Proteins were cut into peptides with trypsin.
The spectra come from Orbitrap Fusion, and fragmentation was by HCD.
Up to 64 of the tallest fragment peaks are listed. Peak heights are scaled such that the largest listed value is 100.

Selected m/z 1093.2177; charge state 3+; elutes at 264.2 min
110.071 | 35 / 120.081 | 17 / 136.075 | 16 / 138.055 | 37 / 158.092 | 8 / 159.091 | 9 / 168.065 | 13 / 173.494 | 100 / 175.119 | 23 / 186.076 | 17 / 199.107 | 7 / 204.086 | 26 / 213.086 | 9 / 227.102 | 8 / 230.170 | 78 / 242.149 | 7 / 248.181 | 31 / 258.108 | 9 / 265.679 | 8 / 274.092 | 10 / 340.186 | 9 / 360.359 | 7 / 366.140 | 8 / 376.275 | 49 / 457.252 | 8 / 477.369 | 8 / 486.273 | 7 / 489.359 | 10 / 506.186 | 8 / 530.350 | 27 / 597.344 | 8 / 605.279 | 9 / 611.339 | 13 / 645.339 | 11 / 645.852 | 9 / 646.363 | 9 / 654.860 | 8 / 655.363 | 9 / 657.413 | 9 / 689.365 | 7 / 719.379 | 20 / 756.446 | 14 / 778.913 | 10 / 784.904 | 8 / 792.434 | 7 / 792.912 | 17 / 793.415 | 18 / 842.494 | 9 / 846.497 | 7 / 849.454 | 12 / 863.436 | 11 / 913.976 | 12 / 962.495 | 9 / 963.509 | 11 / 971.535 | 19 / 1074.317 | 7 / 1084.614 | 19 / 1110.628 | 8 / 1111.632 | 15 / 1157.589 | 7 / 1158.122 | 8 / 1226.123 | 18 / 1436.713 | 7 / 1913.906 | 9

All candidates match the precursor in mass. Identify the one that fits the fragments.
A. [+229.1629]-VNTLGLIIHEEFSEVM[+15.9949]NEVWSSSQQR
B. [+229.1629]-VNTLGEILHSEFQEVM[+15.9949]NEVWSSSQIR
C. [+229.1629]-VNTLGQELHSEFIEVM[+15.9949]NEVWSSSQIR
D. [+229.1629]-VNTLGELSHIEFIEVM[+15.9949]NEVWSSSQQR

Answer C: [+229.1629]-VNTLGQELHSEFIEVM[+15.9949]NEVWSSSQIR.

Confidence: 99%
Peak labels: {"230.170": "cleaved tag", "110.071": "immonium H", "175.119": "y1", "719.379": "b11^2+", "971.535": "b7", "1084.614": "b8", "793.415": "b12^2+ 13C", "792.912": "b12^2+", "120.081": "immonium F", "611.339": "b9^2+", "913.976": "b14^2+", "849.454": "b13^2+", "863.436": "y7", "963.509": "b15^2+", "159.091": "immonium W", "645.852": "b10-H2O^2+", "962.495": "y8", "842.494": "b6", "657.413": "b4", "655.363": "b10^2+ 13C", "654.860": "b10^2+", "158.092": "y1-NH3"}